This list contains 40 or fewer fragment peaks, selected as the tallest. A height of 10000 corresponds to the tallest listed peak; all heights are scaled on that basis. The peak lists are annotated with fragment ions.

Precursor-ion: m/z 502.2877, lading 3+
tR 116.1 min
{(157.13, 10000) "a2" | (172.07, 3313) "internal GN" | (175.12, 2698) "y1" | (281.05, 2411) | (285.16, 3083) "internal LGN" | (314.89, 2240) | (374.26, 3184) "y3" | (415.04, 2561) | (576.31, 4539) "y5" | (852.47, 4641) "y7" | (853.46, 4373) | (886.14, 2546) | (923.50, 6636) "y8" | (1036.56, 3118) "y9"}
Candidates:
1. ALGNILAYLSDAKR	90%
Molecular formula: C67H113N19O20
Error: +0.2 ppm
Share of listed intensity explained: 74%
Backbone bonds with an ion: 6 of 13
Protein: Paladin (Pald1, P70261)
Taxon: Mus musculus
Order not fixed by the main ion series: A1-I5, Y8-L9, S10-D11, A12-K13

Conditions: The specimen is from Mus musculus. Proteolytic enzyme: trypsin. MS instrument: Orbitrap Exploris 480 | fragmentation: HCD.